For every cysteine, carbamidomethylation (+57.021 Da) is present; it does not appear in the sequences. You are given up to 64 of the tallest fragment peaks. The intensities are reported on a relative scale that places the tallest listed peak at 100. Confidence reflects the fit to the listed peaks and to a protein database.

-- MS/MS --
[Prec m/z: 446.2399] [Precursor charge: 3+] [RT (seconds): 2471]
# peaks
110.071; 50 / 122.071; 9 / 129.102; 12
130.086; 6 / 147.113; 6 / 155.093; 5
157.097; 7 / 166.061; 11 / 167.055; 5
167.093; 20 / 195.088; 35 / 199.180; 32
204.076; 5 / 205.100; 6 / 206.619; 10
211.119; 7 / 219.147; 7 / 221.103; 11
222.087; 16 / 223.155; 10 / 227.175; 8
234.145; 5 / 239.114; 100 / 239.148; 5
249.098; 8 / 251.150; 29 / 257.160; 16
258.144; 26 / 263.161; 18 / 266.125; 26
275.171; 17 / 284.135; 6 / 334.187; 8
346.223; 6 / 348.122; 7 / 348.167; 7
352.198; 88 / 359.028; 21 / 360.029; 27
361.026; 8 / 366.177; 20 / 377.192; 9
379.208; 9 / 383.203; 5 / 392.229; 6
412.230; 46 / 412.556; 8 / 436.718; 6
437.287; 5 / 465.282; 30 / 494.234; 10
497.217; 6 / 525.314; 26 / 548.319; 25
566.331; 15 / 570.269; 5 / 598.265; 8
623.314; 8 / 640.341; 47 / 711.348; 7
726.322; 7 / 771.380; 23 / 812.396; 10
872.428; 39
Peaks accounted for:
* 110.071 = immonium H
* 129.102 = y1-H2O
* 130.086 = y1-NH3
* 147.113 = y1
* 199.180 = internal-II-CO
* 206.619 = y3(2+)
* 211.119 = a2
* 221.103 = b2-H2O
* 223.155 = internal-HI-CO
* 227.175 = internal-II
* 239.114 = b2
* 251.150 = internal-HI
* 257.160 = y2-H2O
* 258.144 = y2-NH3
* 263.161 = y4(2+)
* 266.125 = internal-HQ
* 275.171 = y2
* 334.187 = b3-H2O
* 348.122 = internal-TMD
* 352.198 = b3
* 366.177 = internal-DLH
* 377.192 = y6-H2O(2+)
* 379.208 = internal-LHQ
* 412.230 = y3
* 412.556 = y10(3+)
* 436.718 = y7(2+)
* 437.287 = a4
* 465.282 = b4
* 494.234 = internal-DLHQ
* 497.217 = internal-MDLH
* 525.314 = y4
* 548.319 = b5-H2O
* 566.331 = b5
* 623.314 = y5-NH3
* 640.341 = y5
* 771.380 = y6
* 812.396 = b7
* 872.428 = y7
Matches:
- THIITMDLHQK | 50%
- THLITMDLHQK | 50%
The I/L forms fit the peaks equally well.
Measured neutral mass: 1335.698 Da

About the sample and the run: Species sampled: Homo sapiens. The data were collected using HCD fragmentation.